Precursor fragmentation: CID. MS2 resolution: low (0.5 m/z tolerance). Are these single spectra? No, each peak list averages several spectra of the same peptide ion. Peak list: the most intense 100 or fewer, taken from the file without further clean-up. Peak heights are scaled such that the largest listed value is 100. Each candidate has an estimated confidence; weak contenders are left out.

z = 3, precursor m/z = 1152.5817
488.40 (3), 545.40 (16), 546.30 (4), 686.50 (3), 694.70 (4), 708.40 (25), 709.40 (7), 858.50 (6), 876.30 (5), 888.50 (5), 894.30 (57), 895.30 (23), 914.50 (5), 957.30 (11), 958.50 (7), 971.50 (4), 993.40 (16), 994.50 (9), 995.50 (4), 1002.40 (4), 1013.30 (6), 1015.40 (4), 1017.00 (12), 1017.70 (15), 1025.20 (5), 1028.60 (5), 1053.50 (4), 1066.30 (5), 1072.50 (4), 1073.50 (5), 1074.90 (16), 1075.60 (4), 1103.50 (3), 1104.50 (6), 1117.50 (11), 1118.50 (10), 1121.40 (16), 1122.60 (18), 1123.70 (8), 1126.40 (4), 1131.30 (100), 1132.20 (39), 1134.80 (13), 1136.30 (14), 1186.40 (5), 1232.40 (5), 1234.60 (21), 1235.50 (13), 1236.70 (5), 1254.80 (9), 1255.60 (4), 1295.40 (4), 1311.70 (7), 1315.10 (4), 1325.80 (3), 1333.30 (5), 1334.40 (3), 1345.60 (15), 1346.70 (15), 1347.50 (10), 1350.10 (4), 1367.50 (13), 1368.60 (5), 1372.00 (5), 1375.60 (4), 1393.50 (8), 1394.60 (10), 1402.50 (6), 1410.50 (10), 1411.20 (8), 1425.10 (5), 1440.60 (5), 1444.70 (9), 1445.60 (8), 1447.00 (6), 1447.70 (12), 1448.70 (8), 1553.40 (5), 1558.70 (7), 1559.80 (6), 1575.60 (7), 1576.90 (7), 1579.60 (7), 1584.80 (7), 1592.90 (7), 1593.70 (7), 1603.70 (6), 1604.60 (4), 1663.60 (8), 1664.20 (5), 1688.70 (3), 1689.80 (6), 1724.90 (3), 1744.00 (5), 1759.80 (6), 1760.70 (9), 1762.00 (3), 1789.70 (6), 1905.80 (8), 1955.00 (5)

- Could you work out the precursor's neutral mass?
  The calculation (m/z − 1.00728) × 3 returns 3454.723 Da.

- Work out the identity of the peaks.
  545.40 y5, 708.40 y6, 894.30 y7, 993.40 y8, 1121.40 y9, 1234.60 y10, 1447.70 y12, 1688.70 y14, 1017.00 y17^2+, 1074.90 y18^2+, 1131.30 y19^2+, 1367.50 y23^2+, 1104.50 y9-NH3, 1558.70 y13-NH3, 546.30 y5 iso1, 709.40 y6 iso1, 895.30 y7 iso1, 994.50 y8 iso1, 1235.50 y10 iso1, 1448.70 y12 iso1, 1559.80 y13-NH3 iso1

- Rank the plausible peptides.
  M[Oxidation]FGQELLFGRLDKDTLQNVLQVWYGPDEK
Confidence: 99%
Next best: none in contention